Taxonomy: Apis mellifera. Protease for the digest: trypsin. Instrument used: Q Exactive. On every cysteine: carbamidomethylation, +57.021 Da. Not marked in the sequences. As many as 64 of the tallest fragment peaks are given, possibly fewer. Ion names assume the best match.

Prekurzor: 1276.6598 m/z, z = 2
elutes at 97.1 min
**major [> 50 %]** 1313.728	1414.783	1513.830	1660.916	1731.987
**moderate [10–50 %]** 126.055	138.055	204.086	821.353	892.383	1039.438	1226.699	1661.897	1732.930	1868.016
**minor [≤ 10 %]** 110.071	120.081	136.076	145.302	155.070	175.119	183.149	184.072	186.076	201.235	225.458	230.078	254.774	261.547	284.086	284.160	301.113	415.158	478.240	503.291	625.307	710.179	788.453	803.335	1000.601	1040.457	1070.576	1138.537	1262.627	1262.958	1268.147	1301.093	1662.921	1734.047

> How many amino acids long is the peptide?
25 amino acid residues.

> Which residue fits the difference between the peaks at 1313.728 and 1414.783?
That is a gap of 101.055, so it matches threonine (T) (residue mass 101.048).

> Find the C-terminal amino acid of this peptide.
Arginine (R)

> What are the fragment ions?
175.119: y1 +R, 503.291: y5, 788.453: y8 +TAL, 1000.601: y10 +LV, 1226.699: y12 +PE, 1313.728: y13 +S, 1414.783: y14 +T, 1513.830: y15 +V, 1660.916: y16 +F, 1731.987: y17 +A, 230.078: b2 +ND, 301.113: b3 +A, 415.158: b4 +N, 821.353: b8, 892.383: b9 +A, 1039.438: b10 +F, 1138.537: b11 +V, 284.086: b3-NH3, 803.335: b8-H2O, 1268.147: prec-NH3++, 478.240: int. PATHA, 625.307: int. PATHAF, 110.071: immonium H, 120.081: immonium F

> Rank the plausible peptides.
1. NDANPATHAFVTSPELVTALSLAGR: high

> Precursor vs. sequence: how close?
The calculated m/z is 1276.6588, so the error is +0.8 ppm.

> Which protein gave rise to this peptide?
Aconitate hydratase, mitochondrial (408446, A0A7M7R2P2), residues 486 to 510.